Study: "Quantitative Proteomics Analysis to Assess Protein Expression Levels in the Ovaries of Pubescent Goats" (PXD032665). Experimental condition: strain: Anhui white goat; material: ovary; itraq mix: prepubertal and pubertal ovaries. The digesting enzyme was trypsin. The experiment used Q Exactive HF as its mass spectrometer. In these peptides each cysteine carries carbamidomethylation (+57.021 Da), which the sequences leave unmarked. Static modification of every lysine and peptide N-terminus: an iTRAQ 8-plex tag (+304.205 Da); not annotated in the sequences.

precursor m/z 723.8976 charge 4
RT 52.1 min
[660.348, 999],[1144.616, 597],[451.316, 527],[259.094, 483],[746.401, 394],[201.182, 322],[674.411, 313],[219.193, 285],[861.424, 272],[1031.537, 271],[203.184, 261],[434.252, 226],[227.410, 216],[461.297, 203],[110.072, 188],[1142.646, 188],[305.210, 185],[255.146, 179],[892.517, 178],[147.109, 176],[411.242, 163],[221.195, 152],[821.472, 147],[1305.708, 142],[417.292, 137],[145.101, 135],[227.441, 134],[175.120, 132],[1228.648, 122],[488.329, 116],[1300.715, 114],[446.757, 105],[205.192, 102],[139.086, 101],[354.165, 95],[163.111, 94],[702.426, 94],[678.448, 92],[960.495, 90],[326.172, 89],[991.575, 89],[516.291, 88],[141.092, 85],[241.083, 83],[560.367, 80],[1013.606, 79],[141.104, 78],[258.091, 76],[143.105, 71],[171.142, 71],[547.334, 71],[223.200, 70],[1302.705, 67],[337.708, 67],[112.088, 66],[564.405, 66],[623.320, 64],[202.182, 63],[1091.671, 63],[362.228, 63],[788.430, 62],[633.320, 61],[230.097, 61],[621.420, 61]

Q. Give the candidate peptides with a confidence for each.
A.
- GVVNFAVVITDGHVTGSPCGGIK - 0.99

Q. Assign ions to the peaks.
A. 451.316 y1, 564.405 y2, 621.420 y3, 678.448 y4, 362.228 b1, 461.297 b2, 560.367 b3, 674.411 b4, 821.472 b5, 892.517 b6, 991.575 b7, 110.072 imm(H), 305.210 cleaved tag

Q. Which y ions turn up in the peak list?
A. y1, y2, y3 and y4.

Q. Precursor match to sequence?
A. The theoretical value, m/z 723.9020, yields a relative error of -6.1 ppm.